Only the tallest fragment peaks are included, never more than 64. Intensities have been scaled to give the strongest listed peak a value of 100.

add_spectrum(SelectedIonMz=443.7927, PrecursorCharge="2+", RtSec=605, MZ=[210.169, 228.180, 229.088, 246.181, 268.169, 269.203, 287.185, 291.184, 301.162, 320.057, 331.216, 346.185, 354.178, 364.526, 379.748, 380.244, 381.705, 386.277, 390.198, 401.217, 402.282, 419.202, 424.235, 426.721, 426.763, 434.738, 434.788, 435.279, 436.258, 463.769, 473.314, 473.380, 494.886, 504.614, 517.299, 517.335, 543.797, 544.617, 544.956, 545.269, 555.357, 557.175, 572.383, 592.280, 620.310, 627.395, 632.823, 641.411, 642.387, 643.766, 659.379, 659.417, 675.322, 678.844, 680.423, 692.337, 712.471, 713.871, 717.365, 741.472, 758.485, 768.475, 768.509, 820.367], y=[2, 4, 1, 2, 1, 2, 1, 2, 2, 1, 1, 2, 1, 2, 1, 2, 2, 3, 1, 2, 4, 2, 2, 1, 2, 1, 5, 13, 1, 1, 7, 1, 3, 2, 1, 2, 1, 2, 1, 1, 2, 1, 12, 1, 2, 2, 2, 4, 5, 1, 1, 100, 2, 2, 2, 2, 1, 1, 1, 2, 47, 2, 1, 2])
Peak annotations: 659.417 -> y6 | 758.485 -> y7 | 435.279 -> precursor-17^2+ | 572.383 -> y5 | 473.314 -> y4 | 434.788 -> precursor-18^2+ | 642.387 -> y6-17 | 402.282 -> y3 | 641.411 -> y6-18 | 741.472 -> y7-17 | 555.357 -> y5-17 | 379.748 -> y7^2+ | 712.471 -> b7
Likeliest peptide: KVSVAVKR
Confidence in the match: secure
Molecular formula: C39H75N13O10 | Calculated mass: 885.5760 Da | Error: -5.8 ppm | Measured neutral mass: 885.571 Da | Residues whose order the peaks leave open: V6-K7

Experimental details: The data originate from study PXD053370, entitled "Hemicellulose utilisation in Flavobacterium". Species: Flavobacterium sp. F52. Conditions of this sample: strain: DSM2064 (UW101); material: whole cells; medium: minimal A medium with xyloglucan. For digestion, trypsin was used. Tandem mass spectra were obtained on Orbitrap Fusion.